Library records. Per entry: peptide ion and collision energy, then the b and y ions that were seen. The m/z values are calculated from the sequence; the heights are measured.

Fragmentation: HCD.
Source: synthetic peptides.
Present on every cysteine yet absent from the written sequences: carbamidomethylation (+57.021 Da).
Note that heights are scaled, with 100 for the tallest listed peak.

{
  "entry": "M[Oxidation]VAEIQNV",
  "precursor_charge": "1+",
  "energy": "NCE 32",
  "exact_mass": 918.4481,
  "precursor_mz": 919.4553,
  "data": [
  {"mass": 447.191, "y": 100, "label": "b4"},
  {"mass": 318.148, "y": 70, "label": "b3"},
  {"mass": 247.111, "y": 67, "label": "b2"},
  {"mass": 560.275, "y": 20, "label": "b5"},
  {"mass": 360.188, "y": 18, "label": "y3"},
  {"mass": 232.129, "y": 10, "label": "y2"},
  {"mass": 473.272, "y": 5, "label": "y4"},
  {"mass": 688.333, "y": 5, "label": "b6"},
  {"mass": 118.086, "y": 3, "label": "y1"},
  {"mass": 802.376, "y": 2, "label": "b7"}
]
}

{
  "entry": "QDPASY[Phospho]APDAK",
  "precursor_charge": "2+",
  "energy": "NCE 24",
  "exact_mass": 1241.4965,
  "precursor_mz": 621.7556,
  "data": [
  {"mass": 500.213, "y": 100, "label": "y9 2+"},
  {"mass": 999.418, "y": 38, "label": "y9"},
  {"mass": 831.328, "y": 20, "label": "y7"},
  {"mass": 244.093, "y": 19, "label": "b2"},
  {"mass": 744.296, "y": 11, "label": "y6"},
  {"mass": 430.230, "y": 10, "label": "y4"},
  {"mass": 218.150, "y": 9, "label": "y2"},
  {"mass": 501.267, "y": 7, "label": "y5"},
  {"mass": 902.366, "y": 6, "label": "y8"},
  {"mass": 147.113, "y": 3, "label": "y1"},
  {"mass": 557.726, "y": 3, "label": "y10 2+"},
  {"mass": 1114.445, "y": 2, "label": "y10"},
  {"mass": 412.183, "y": 1, "label": "b4"},
  {"mass": 1025.361, "y": 1, "label": "b9"}
]
}

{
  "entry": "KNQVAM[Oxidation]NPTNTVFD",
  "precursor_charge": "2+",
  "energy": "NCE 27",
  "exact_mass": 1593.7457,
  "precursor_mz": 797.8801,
  "data": [
  {"mass": 608.293, "y": 100, "label": "b11 2+"},
  {"mass": 281.113, "y": 76, "label": "y2"},
  {"mass": 1314.647, "y": 26, "label": "b12"},
  {"mass": 802.388, "y": 24, "label": "b7"},
  {"mass": 470.272, "y": 20, "label": "b4"},
  {"mass": 657.827, "y": 18, "label": "b12 2+"},
  {"mass": 688.345, "y": 18, "label": "b6"},
  {"mass": 793.373, "y": 13, "label": "y7"},
  {"mass": 1000.488, "y": 12, "label": "b9"},
  {"mass": 1114.531, "y": 11, "label": "b10"},
  {"mass": 1215.579, "y": 11, "label": "b11"},
  {"mass": 541.309, "y": 10, "label": "b5"},
  {"mass": 557.769, "y": 7, "label": "b10 2+"},
  {"mass": 731.361, "y": 7, "label": "b13 2+"},
  {"mass": 500.748, "y": 6, "label": "b9 2+"},
  {"mass": 371.204, "y": 5, "label": "b3"},
  {"mass": 380.182, "y": 4, "label": "y3"},
  {"mass": 243.145, "y": 2, "label": "b2"},
  {"mass": 481.229, "y": 2, "label": "y4"},
  {"mass": 899.440, "y": 2, "label": "b8"},
  {"mass": 907.416, "y": 2, "label": "y8"},
  {"mass": 1125.488, "y": 2, "label": "y10"}
]
}

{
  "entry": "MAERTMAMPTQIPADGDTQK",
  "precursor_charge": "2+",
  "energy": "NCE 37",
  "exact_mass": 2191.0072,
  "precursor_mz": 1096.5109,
  "data": [
  {"mass": 831.384, "y": 100, "label": "y8"},
  {"mass": 922.394, "y": 57, "label": "b8"},
  {"mass": 1248.553, "y": 53, "label": "b11"},
  {"mass": 548.267, "y": 41, "label": "y5"},
  {"mass": 376.219, "y": 33, "label": "y3"},
  {"mass": 663.294, "y": 31, "label": "y6"},
  {"mass": 1361.637, "y": 30, "label": "b12"},
  {"mass": 791.354, "y": 23, "label": "b7"},
  {"mass": 1644.754, "y": 23, "label": "b15"},
  {"mass": 147.113, "y": 17, "label": "y1"},
  {"mass": 275.171, "y": 12, "label": "y2"},
  {"mass": 1816.803, "y": 11, "label": "b17"},
  {"mass": 734.332, "y": 10, "label": "y7"},
  {"mass": 944.468, "y": 10, "label": "y9"},
  {"mass": 488.229, "y": 9, "label": "b4"},
  {"mass": 1120.495, "y": 9, "label": "b10"},
  {"mass": 1270.627, "y": 8, "label": "y12"},
  {"mass": 720.317, "y": 7, "label": "b6"},
  {"mass": 1529.727, "y": 3, "label": "b14"}
]
}